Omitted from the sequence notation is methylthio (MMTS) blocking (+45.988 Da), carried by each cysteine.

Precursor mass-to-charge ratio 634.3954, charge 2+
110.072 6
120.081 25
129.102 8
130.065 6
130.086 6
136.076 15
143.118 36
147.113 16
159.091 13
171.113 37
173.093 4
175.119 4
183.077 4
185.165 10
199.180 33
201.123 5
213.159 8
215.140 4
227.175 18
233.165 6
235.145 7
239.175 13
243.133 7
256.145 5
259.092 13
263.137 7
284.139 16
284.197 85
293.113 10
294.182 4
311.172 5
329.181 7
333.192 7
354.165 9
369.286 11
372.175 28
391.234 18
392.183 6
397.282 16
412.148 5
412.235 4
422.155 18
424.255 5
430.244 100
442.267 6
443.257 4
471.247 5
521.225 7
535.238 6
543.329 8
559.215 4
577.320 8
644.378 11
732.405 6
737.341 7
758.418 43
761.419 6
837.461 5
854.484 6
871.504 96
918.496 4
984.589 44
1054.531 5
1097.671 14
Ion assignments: 147.113: y1, 333.192: y2, 430.244: y3, 543.329: y4, 644.378: y5, 758.418: y6, 871.504: y7, 984.589: y8, 1097.671: y9, 171.113: b2, 284.197: b3, 397.282: b4, 129.102: y1-H2O, 130.086: y1-NH3, 412.235: y3-H2O, 854.484: y7-NH3, 143.118: a2, 369.286: a4, 199.180: internal LL-CO, 215.140: internal TL, 227.175: internal LL, 256.145: internal PW-CO, 284.139: internal PW, 311.172: internal INT-H2O, 329.181: internal INT, 442.267: internal IINT, 159.091: immonium W
Sequence: GLLIINTLPWK [99%]
Calculated mass: 1266.7700 Da | Precursor mass error: +4.9 ppm | Matched intensity: 68% | Cleavages seen: 9 of 10 | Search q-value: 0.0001 | Order not fixed by the main ion series: G1-L2

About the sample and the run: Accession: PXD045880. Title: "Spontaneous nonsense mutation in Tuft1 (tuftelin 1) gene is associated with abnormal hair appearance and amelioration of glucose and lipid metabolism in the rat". The sample analysed here came from Rattus norvegicus. Sample details: strain: BXH6 recombinant inbred; material: liver; genotype: Tuft1 nonsense mutant. The digest was prepared with trypsin. Data were collected with HCD fragmentation on Orbitrap Exploris 480.